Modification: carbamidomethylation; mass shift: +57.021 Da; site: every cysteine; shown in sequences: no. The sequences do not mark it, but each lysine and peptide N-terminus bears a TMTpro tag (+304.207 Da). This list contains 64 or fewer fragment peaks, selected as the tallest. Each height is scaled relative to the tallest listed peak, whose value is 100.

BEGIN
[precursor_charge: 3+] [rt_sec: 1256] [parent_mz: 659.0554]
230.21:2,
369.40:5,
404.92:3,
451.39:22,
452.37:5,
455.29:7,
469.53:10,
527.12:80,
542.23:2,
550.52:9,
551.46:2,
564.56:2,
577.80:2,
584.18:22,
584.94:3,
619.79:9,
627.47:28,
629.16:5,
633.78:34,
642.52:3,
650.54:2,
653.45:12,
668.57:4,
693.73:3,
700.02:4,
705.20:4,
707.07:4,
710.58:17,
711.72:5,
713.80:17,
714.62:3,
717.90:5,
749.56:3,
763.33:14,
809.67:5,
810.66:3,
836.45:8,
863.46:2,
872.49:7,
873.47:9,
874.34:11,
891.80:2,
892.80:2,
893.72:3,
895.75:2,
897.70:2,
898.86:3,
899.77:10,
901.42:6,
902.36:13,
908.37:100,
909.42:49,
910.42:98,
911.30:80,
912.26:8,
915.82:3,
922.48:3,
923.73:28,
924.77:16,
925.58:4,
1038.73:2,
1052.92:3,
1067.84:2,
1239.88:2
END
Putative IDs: {"KAEDNVCVK": 0.99}
Molecular formula: C67[13C]21H150N16[15N]6O25S
Theoretical neutral mass: 1974.1390 Da
Mass error: +2.7 ppm
Explained intensity: 38%
Backbone bonds with an ion: 8 of 8
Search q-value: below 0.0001
Protein match: Proliferation marker protein Ki-67 (MKI67, P46013)
Position in protein: 3235-3243
Organism: Homo sapiens
Measured neutral mass: 1974.144 Da
What each peak is: 369.40 [b(1)^2+], 404.92 [b(2)^2+], 451.39 [y(1)], 452.37 [y(1) isotope], 469.53 [b(3)^2+], 527.12 [b(4)^2+], 550.52 [y(2)], 551.46 [y(2) isotope], 584.18 [b(5)^2+], 619.79 [y(8)^2+], 633.78 [b(6)^2+], 653.45 [precursor-H2O^3+], 710.58 [y(3)], 711.72 [y(3) isotope], 713.80 [b(7)^2+], 763.33 [b(8)^2+], 809.67 [y(4)], 810.66 [y(4) isotope], 923.73 [y(5)], 924.77 [y(5) isotope], 1038.73 [y(6)], 1052.92 [b(4)]

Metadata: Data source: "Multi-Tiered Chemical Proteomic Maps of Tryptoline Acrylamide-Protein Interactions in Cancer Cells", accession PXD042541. Taxonomy: Homo sapiens. Recorded for this sample: strain: Ramos; material: cells. Digestion: trypsin. Fragmented using CID. Fragment m/z values are accurate only to about 0.5.